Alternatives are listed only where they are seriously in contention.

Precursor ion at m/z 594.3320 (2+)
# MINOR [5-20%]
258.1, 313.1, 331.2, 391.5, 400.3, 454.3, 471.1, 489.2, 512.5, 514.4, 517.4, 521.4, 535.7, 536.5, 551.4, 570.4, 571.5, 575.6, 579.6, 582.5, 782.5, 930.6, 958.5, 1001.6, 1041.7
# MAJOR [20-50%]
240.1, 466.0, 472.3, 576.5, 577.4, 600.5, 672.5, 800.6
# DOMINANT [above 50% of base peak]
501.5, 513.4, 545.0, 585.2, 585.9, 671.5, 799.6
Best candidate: VSAMQASPIRK (prob. 99%)
Elemental formula: C50H90N16O15S; Theoretical neutral mass: 1186.6492 Da; Intensity explained: 69%; Order not shown by the fragments: P8-R10
Peak identities: 585.2 -> parent-H2O(2+), 671.5 -> y6, 545.0 -> y10(2+), 799.6 -> y7, 501.5 -> y9(2+), 513.4 -> y4, 466.0 -> y8(2+), 600.5 -> y5, 800.6 -> y7 13C, 672.5 -> y6 13C, 930.6 -> y8, 570.4 -> b6-H2O, 514.4 -> y4 13C, 1041.7 -> b10, 582.5 -> y5-H2O, 517.4 -> b5, 258.1 -> b3, 1001.6 -> y9, 782.5 -> y7-NH3, 400.3 -> y7(2+), 521.4 -> b10(2+), 391.5 -> y7-H2O(2+)

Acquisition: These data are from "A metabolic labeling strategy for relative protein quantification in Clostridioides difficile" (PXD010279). The sample analysed here came from Clostridioides difficile 630. Conditions of this sample: strain: 630Δerm; material: cells; extract: cytosolic protein fraction; medium: brain heart infusion (BHI) complex medium; time: late exponential phase; internal standard: 15N-labelled cells grown on 15N-CDCM. The proteins had been digested by trypsin. How were the spectra acquired? On LTQ Orbitrap Velos, using CID. Fragment m/z values are accurate only to about 0.5.